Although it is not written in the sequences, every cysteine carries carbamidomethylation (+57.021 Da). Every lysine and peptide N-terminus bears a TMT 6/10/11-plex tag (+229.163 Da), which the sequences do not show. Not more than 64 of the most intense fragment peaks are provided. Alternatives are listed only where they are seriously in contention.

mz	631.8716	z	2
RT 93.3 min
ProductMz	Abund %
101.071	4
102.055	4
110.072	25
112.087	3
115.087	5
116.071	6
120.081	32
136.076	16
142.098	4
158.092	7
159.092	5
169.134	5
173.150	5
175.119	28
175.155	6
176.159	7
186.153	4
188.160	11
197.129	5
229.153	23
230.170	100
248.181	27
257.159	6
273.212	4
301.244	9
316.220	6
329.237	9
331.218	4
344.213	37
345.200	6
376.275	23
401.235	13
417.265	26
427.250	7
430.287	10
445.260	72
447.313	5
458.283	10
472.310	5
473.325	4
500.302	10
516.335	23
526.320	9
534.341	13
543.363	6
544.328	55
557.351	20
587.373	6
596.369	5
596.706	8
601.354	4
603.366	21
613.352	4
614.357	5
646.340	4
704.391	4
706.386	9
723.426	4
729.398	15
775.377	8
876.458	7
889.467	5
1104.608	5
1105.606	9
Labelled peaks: 112.087 [R-NH3 immonium], 120.081 [F immonium], 158.092 [y1-NH3], 175.119 [y1], 230.170 [whole tag], 257.159 [y2-NH3], 301.244 [a1], 329.237 [b1], 534.341 [y4], 557.351 [b3], 596.369 [b4-H2O], 706.386 [y6], 729.398 [b5], 876.458 [b6]
Matches:
* VLDGN[Deamidated]FIVR, 98%
Molecular formula: C55[13C]4H96N13[15N]O16
Share of listed intensity explained: 31%
Backbone bonds with an ion: 5 of 8
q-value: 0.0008
Precursor neutral mass: 1261.729 Da

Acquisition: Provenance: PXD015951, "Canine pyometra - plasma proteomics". Sampled organism(s): Canis lupus familiaris. Recorded for this sample: material: blood plasma. Digestion: trypsin. The data come from Q Exactive Plus.